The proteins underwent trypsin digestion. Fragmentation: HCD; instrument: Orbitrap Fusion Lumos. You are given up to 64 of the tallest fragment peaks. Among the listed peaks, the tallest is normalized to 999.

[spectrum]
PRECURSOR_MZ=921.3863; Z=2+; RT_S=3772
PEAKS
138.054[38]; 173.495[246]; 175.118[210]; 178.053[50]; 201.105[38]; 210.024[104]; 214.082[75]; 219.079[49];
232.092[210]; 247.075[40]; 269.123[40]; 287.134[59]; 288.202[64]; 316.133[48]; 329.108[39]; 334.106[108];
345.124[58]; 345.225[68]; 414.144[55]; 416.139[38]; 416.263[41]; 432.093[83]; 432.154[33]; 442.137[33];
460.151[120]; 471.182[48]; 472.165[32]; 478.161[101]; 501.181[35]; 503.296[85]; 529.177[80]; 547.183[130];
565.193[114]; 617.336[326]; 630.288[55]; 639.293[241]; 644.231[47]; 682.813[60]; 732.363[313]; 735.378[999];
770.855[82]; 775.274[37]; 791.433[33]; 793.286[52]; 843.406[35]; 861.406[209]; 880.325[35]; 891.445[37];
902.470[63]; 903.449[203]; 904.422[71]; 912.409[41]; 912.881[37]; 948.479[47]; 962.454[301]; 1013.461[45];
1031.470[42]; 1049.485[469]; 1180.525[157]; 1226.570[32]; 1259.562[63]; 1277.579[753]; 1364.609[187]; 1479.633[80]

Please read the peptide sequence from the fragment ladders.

Taking the precursor at m/z 921.3863 with its charge of 2+, we get a neutral mass of 1840.758 Da.

y series (read from the C-terminus; start 19.018, water plus a proton):
y1 175.118: +156.100 = R
y2 288.202: +113.084 = L/I
y3 416.263: +128.061 = Q
y4 503.296: +87.033 = S
y5 617.336: +114.040 = N
y6 732.363: +115.027 = a mass that would fit D
y7 861.406: +129.043 = E
y8 962.454: +101.048 = T
y9 1049.485: +87.031 = S
y10 1180.525: +131.040 = M
y11 1277.579: +97.054 = P
y12 1364.609: +87.030 = S
y13 1479.633: +115.024 = D
From: last y ion; to: whole peptide (MH+); difference: 362.13 = a gap, left open

For the b series, read from the N-terminus and start from a proton (1.007):
b ion 232.092: +231.085 = a gap, perhaps A + C(+57.02)
b ion 478.161: +246.069 = a gap, perhaps D + M
b ion 565.193: +87.032 = S
b ion 793.286: +228.093 = a gap, perhaps D + L/I, or E + V, or M + P, or N + N
b ion 880.325: +87.039 = S

b 232.092 plus y 1479.633 differs from the neutral mass plus two protons by 131.05 = M

Partial sequence: <231.085>MDSPMSTE<115.027>NSQLR. Leu and Ile weigh the same, so both are written L.

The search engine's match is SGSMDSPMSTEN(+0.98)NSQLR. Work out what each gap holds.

SGS accounts for the 231.085 gap (calc. 231.086).
N(+0.98) accounts for the 115.027 gap (calc. 115.027).
The peptide's calculated mass is 1840.757 Da.

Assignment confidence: secure
Ions assigned:
1277.579,y11
1049.485,y9
617.336,y5
732.363,y6
962.454,y8
639.293,y11^2
232.092,b3
175.118,y1
861.406,y7
1364.609,y12
1180.525,y10
547.183,b6-H2O
460.151,b5-H2O
565.193,b6
334.106,internal SMD
478.161,b5
503.296,y4
1479.633,y13
214.082,b3-H2O
288.202,y2
1259.562,y11-H2O
682.813,y12^2
345.124,b4-H2O
630.288,y11-H2O^2
793.286,b8
219.079,internal SM
316.133,internal SPM
644.231,b7-H2O
1031.470,y9-H2O
416.263,y3
247.075,internal MD
912.881,prec-NH3^2
775.274,b8-H2O
880.325,b9